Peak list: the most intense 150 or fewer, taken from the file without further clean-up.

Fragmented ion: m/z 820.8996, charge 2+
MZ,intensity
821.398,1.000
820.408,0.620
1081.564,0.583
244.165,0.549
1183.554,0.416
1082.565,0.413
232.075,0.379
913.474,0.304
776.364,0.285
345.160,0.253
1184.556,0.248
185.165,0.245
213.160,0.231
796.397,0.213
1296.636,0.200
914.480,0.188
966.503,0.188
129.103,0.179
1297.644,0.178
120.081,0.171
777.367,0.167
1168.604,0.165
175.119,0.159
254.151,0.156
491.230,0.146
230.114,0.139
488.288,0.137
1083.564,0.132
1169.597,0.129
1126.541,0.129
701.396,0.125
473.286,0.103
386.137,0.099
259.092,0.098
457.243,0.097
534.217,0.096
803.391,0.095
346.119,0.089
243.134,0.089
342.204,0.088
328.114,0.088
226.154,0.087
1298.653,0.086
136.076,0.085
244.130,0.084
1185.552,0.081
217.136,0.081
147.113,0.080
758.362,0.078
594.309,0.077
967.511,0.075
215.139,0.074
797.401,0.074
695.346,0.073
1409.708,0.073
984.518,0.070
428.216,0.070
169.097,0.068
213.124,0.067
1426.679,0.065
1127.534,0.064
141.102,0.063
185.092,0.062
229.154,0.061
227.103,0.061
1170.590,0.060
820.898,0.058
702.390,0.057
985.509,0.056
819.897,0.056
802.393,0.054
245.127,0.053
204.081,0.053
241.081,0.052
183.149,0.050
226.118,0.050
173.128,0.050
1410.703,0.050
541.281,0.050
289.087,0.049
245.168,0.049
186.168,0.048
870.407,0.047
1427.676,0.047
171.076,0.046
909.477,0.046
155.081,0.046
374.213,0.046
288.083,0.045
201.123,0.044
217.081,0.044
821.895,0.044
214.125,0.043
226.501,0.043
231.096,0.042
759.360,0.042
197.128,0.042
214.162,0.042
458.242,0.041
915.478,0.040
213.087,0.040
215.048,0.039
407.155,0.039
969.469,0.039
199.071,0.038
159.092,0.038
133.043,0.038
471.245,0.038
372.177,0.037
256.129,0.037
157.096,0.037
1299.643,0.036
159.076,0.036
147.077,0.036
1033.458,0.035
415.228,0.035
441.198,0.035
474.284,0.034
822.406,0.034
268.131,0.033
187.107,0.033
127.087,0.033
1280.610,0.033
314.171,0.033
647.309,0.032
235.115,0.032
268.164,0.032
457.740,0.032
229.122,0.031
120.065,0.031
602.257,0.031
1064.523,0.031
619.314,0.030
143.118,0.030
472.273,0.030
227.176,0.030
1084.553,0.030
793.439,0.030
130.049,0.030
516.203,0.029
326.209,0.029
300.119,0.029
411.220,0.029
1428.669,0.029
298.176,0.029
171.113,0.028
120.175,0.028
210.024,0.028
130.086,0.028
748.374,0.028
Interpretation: AC(cam)LLGC(cam)GITTGYGAAR - very high
Modifications: carbamidomethylation on C2 and carbamidomethylation on C6
Elemental formula: C68H113N21O22S2
Calculated mass: 1639.7810 Da
Mass error: +2.2 ppm
Explained intensity: 21%
Peak assignments: y1+ +R = 175.12 | y4+ +GAA = 374.21 | y7+ +TGY = 695.35 | y8+ +T = 796.40 | y9+ +I = 909.48 | y10+ +G = 966.50 | y11+ +C(cam) = 1126.54 | y12+ +G = 1183.55 | y13+ +L = 1296.64 | b2+ +AC(cam) = 232.08 | b3+ +L = 345.16 | a2+ = 204.08 | parent++ = 820.90 | imm C(cam) = 133.04 | imm Y = 136.08 | y8+ M+1 = 797.40 | y10+ M+1 = 967.51 | y12+ M+1 = 1184.56 | y12+ M+2 = 1185.55 | y13+ M+1 = 1297.64 | y13+ M+2 = 1298.65

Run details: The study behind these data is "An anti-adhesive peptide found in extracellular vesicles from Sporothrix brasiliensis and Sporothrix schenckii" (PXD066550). Organism of origin: Sporothrix sp. Digestion protease: trypsin. Run on Orbitrap Exploris 480, fragmented with HCD.